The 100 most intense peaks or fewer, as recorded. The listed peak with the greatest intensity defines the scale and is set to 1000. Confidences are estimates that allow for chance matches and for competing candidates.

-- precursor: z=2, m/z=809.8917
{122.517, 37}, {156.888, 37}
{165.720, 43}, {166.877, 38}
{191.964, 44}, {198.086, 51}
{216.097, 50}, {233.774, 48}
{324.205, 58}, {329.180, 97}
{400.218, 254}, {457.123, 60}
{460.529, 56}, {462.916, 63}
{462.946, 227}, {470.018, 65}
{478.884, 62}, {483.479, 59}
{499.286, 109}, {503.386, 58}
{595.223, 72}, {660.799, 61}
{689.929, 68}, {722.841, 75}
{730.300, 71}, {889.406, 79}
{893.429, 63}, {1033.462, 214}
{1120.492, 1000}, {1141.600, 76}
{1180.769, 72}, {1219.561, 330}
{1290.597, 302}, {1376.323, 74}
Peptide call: NTIAVSSGDSVNNGQR (confidence 90%)
Mods: none | Elemental formula: C63H107N23O27 | Calculated monoisotopic mass: 1617.7707 Da | Mass error: -1.1 ppm | Share of listed intensity explained: 61% | Bonds covered: 6 of 15 | Measured neutral mass: 1617.769 Da | Stretches of unproven order: N1-T2, S7-G8, D9-R16
Assigned peaks:
| m/z | ion |
|---|---|
| 198.09 | b2-H2O |
| 216.10 | b2 |
| 329.18 | b3 |
| 400.22 | b4 |
| 499.29 | b5 |
| 889.41 | y8 |
| 1033.46 | y10 |
| 1120.49 | y11 |
| 1219.56 | y12 |
| 1290.60 | y13 |

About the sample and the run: Sample from Arabidopsis thaliana. Experimental condition: strain: Col-0; extract: anti-YFP co-immunoprecipitate. Protease for the digest: trypsin. Mass spectrometer used: Q Exactive. Fragments with a clear isotope pattern were recalculated as singly charged ions.